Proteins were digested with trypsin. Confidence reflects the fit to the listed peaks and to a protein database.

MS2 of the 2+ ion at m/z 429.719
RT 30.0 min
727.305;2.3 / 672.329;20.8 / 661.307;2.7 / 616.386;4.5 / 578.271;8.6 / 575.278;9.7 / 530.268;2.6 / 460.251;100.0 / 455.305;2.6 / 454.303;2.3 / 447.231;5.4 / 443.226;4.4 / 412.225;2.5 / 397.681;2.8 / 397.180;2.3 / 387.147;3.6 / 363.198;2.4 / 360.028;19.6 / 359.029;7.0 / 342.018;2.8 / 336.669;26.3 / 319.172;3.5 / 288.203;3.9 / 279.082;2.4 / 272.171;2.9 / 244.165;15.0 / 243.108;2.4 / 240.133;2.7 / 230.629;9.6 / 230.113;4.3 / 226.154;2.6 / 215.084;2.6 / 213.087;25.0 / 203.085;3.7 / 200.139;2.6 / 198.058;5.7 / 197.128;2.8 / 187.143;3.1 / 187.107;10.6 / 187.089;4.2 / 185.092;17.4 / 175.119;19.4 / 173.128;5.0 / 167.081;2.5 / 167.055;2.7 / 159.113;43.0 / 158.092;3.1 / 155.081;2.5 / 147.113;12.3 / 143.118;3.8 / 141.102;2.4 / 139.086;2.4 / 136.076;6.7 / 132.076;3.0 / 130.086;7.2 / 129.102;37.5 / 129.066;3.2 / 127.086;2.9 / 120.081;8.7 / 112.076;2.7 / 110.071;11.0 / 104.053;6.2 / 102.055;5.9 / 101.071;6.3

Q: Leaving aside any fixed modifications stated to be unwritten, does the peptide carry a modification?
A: None to report.

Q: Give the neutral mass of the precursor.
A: 857.423 Da, i.e. (m/z − 1.00728) × 2.

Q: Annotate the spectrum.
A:
  175.119 y1+
  363.198 y3+
  460.251 y4+
  230.629 y4++
  575.278 y5+
  672.329 y6+
  336.669 y6++
  187.107 b2+
  158.092 y1-NH3+
  443.226 y4-NH3+
  159.113 a2+
  167.081 internal-PS-H2O
  185.092 internal-PS
  197.128 internal-VP
  213.087 internal-PD

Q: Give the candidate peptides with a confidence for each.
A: SVPDPSTR - 0.99

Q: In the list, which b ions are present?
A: b2.